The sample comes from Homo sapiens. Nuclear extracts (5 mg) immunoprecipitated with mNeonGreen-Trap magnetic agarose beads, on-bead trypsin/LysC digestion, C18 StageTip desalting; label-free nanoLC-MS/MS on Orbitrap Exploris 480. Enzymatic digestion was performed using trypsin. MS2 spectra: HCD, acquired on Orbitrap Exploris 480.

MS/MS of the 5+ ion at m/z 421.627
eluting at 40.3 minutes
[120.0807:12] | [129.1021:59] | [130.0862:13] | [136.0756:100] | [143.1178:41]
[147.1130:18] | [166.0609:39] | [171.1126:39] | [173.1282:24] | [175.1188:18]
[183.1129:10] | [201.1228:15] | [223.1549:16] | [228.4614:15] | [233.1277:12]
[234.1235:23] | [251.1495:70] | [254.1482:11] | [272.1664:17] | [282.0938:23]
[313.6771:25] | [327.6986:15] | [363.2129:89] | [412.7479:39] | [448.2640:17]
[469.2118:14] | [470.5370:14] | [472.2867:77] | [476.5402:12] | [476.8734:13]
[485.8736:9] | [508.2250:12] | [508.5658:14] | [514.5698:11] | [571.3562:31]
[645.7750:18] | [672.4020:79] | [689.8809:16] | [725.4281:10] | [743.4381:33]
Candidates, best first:
* STTWLHPVTGEAVVTGHRR, 0.90
Cleavages seen: 6 of 18
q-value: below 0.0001
From protein: Pleckstrin homology domain-containing family A member 5 (PLEKHA5, Q9HAU0)
Protein positions: 35-53
Taxon: Homo sapiens
Annotation:
  175.1188 y1
  313.6771 y5^2+
  363.2129 y6^2+
  412.7479 y7^2+
  448.2640 y8^2+
  689.8809 y13^2+